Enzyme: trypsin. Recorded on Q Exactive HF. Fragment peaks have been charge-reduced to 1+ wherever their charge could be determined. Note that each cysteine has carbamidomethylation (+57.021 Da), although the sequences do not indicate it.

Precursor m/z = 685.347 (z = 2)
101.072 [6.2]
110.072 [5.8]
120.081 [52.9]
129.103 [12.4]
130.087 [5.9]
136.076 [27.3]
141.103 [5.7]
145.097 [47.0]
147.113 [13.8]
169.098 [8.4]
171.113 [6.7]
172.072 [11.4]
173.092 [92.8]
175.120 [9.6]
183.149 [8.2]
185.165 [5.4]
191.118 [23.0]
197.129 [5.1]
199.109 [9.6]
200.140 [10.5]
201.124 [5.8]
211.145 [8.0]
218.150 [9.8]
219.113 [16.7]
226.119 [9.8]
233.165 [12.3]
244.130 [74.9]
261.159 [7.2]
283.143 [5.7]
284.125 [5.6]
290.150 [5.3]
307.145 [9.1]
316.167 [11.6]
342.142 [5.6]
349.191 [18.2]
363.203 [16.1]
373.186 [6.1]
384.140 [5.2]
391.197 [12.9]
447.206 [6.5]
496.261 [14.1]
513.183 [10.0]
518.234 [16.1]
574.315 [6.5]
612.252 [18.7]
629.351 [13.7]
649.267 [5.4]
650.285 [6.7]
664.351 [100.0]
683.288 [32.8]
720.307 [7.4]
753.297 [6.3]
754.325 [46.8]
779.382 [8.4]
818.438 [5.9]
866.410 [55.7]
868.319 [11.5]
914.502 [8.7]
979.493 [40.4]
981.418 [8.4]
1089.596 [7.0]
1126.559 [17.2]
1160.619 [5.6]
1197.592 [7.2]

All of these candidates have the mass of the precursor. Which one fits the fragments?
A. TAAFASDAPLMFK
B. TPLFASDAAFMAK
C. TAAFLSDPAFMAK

Answer C: TAAFLSDPAFMAK.

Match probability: 99%
Assignments: 147.11 -> y1, 218.15 -> y2, 349.19 -> y3, 496.26 -> y4, 664.35 -> y6, 779.38 -> y7, 866.41 -> y8, 979.49 -> y9, 1126.56 -> y10, 1197.59 -> y11, 173.09 -> b2, 244.13 -> b3, 391.20 -> b4, 129.10 -> y1-H2O, 130.09 -> y1-NH3, 200.14 -> y2-H2O, 201.12 -> y2-NH3, 226.12 -> b3-H2O, 373.19 -> b4-H2O, 145.10 -> a2, 363.20 -> a4, 141.10 -> PA-CO internal, 169.10 -> PA internal, 191.12 -> AF-CO internal, 219.11 -> AF internal, 233.17 -> FL-CO internal, 261.16 -> FL internal, 284.13 -> DPA internal, 290.15 -> AAF internal, 316.17 -> PAF internal, 447.21 -> PAFM internal, 120.08 -> Imm-F